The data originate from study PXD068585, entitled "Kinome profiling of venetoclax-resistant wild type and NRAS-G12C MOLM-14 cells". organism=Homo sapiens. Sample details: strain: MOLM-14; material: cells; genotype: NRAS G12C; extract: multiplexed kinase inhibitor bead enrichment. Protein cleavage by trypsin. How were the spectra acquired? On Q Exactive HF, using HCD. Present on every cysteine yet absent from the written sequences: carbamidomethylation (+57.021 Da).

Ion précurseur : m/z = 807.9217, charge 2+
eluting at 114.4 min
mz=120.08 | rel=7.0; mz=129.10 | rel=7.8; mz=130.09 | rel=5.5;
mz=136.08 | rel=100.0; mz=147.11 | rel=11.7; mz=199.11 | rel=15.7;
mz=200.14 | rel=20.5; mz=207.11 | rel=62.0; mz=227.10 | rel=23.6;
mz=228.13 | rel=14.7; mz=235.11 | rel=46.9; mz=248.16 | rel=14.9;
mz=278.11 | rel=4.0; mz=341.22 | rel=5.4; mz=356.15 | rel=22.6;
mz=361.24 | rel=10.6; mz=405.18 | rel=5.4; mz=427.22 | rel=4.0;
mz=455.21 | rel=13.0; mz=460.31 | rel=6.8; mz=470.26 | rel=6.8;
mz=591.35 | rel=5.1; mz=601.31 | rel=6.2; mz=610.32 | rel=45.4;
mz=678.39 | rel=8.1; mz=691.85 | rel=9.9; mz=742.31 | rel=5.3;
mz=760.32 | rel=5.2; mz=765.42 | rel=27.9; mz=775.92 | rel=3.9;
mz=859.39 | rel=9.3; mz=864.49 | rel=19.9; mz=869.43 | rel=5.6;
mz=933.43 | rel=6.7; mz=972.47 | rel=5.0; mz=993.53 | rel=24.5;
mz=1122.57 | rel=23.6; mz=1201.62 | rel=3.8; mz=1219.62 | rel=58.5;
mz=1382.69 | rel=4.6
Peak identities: 129.10 -> y1-H2O; 130.09 -> y1-NH3; 147.11 -> y1; 200.14 -> a2; 228.13 -> b2; 341.22 -> b3; 470.26 -> b4; 775.92 -> p-CH4SO++; 869.43 -> y8-CH4SO; 933.43 -> y8
Candidate: NIIELVHQVSM[+15.9949]GMK (0.60); alternatively NIIELVHQVSMGM[+15.9949]K (0.30)
The doubt is over which residue is modified.
Taxon: Homo sapiens
Observed mass: 1613.829 Da
Likely also present: SFYPEEVSSMVLTK/2 at m/z 808.90, with 235.11 -> b2; 248.16 -> y2; 361.24 -> y3; 460.31 -> y4; 591.35 -> y5; 678.39 -> y6; 765.42 -> y7; 864.49 -> y8; 993.53 -> y9; 1122.57 -> y10; 1219.62 -> y11; 1382.69 -> y12